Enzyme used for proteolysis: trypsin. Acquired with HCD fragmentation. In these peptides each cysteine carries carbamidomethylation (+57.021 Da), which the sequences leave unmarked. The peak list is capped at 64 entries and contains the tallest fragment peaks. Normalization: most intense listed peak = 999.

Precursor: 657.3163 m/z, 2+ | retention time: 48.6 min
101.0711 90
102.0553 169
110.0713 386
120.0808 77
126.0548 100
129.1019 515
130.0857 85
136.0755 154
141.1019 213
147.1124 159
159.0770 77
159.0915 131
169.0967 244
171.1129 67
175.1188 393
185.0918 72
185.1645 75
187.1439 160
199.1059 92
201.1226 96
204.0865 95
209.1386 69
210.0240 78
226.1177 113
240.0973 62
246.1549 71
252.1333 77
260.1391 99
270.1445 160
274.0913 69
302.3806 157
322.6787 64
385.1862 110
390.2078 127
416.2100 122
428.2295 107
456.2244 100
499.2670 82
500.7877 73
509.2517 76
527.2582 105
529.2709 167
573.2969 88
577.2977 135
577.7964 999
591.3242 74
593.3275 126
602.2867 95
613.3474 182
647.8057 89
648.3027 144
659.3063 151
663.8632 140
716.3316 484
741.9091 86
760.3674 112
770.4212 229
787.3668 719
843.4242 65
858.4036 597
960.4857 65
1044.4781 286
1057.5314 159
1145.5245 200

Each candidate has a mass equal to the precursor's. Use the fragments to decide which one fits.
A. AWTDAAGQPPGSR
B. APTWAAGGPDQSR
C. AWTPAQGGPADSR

Chosen: B (APTWAAGGPDQSR).

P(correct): 0.99
Annotation:
| m/z | ion |
|---|---|
| 101.07 | Q immonium |
| 141.10 | a2 |
| 159.09 | W immonium |
| 169.10 | b2 |
| 171.11 | int(PT-CO) |
| 175.12 | y1 |
| 199.11 | int(PT) |
| 252.13 | b3-H2O |
| 270.14 | b3 |
| 385.19 | y8-H2O(2+) |
| 390.21 | y3 |
| 428.23 | a4 |
| 456.22 | b4 |
| 499.27 | a5 |
| 509.25 | b5-H2O |
| 527.26 | b5 |
| 602.29 | y5 |
| 648.30 | parent-H2O(2+) |
| 659.31 | y6 |
| 716.33 | y7 |
| 787.37 | y8 |
| 858.40 | y9 |
| 1044.48 | y10 |
| 1145.52 | y11 |